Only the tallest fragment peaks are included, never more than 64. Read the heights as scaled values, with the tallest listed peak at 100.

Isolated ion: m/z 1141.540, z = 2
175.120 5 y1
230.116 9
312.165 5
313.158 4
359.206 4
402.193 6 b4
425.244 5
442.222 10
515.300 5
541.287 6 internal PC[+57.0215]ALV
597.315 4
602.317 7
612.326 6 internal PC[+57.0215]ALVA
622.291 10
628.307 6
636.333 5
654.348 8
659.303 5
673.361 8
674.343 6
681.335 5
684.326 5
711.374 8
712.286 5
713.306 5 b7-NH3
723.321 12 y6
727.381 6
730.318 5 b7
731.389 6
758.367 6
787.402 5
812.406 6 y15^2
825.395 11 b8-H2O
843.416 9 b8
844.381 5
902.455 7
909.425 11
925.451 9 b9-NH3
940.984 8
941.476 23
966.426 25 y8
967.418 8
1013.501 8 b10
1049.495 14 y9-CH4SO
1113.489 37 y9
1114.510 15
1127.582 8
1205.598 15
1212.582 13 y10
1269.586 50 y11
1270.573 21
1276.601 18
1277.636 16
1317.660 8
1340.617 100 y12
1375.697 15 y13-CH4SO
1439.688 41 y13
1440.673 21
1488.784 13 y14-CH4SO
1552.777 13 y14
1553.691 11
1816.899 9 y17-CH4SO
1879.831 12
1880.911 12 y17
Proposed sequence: LSNSPC[+57.0215]ALVAGVFGWTGNM[+15.9949]ER
Assignment confidence: 0.99
Calculated mass: 2281.0620 Da
Explained intensity: 55%
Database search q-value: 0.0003
Protein: Heat shock protein 83 (Gp93, Q9VAY2)
Position in protein: 637-657
Taxon: Drosophila melanogaster

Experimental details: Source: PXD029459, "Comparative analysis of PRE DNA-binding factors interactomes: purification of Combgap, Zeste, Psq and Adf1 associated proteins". Organism: Drosophila melanogaster. Experimental condition: strain: S2 cells; material: nuclear extract; extract: immunoprecipitation eluate. Proteins were subjected to digestion with trypsin. Acquired on Orbitrap Fusion Lumos.